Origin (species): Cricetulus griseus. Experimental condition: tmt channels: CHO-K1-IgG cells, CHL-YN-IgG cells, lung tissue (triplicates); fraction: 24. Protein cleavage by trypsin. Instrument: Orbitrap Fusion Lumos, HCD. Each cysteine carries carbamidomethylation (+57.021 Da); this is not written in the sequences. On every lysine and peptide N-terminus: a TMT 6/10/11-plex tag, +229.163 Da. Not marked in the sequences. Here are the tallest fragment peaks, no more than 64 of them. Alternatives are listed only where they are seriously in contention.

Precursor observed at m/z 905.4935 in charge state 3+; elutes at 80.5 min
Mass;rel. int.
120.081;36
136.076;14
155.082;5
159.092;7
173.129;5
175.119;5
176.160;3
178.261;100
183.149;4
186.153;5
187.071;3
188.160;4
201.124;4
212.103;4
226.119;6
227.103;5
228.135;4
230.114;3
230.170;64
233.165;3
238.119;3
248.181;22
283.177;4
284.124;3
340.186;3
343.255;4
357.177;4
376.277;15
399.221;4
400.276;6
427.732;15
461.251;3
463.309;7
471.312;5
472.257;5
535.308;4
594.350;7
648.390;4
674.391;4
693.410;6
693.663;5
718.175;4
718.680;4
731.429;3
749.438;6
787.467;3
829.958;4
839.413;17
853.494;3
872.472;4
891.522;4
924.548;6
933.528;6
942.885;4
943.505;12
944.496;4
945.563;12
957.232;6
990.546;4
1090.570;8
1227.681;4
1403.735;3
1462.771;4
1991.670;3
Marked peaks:
* 376.277 = y1
* 463.309 = y2
* 594.350 = y3
* 933.528 = y6
* 990.546 = y7
* 400.276 = b2
* 471.312 = b3
* 872.472 = b7
* 943.505 = b8
* 1090.570 = b9
* 120.081 = immonium F
* 230.170 = tag ion
Proposed peptides:
1. AVANETGAFFFLINGPEIMSK [98%]
Molecular formula: C120[13C]8H198N26[15N]2O34S; Monoisotopic mass: 2713.4555 Da; Error: +1.2 ppm; Bonds covered: 10 of 20